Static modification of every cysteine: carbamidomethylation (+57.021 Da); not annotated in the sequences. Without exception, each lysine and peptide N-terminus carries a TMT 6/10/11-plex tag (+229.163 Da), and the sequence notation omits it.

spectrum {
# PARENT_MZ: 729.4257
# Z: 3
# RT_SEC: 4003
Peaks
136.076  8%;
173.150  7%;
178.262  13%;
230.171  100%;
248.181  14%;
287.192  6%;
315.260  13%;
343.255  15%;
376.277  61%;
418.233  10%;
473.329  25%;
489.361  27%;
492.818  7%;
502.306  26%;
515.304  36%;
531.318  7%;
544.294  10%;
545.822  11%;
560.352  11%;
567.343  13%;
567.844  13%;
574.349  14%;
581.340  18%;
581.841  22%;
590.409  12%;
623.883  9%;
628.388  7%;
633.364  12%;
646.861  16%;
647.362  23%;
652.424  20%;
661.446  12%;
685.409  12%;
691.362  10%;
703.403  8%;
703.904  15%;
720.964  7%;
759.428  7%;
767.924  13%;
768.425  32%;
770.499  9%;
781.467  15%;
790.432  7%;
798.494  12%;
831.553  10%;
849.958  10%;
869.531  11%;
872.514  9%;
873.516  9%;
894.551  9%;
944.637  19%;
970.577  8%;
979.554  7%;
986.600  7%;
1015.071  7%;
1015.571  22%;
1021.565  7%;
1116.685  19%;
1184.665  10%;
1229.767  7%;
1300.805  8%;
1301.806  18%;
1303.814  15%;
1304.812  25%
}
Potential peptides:
* GMLKDSAMLEYLK [firm]
Formula: C90[13C]12H171N18[15N]3O26S2; Share of listed intensity explained: 41%; Bonds covered: 11 of 12; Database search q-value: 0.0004; Precursor neutral mass: 2185.255 Da
Matched peaks: 230.171 (intact tag), 376.277 (y1), 489.361 (y2), 502.306 (b5 2+), 647.362 (b8 2+ isotope), 581.841 (b7 2+ isotope), 652.424 (y3), 581.340 (b7 2+), 646.861 (b8 2+), 781.467 (y4), 767.924 (b10 2+), 545.822 (b6 2+), 418.233 (b2), 894.551 (y5), 703.403 (b9 2+), 136.076 (Imm-Y), 531.318 (b3), 287.192 (b1)

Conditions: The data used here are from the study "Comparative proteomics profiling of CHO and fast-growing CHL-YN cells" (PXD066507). Derived from Cricetulus griseus. Recorded for this sample: tmt channels: CHO-K1-IgG cells, CHL-YN-IgG cells, lung tissue (triplicates); fraction: 24. Enzyme: trypsin. Instrument: Orbitrap Fusion Lumos (fragmentation by HCD).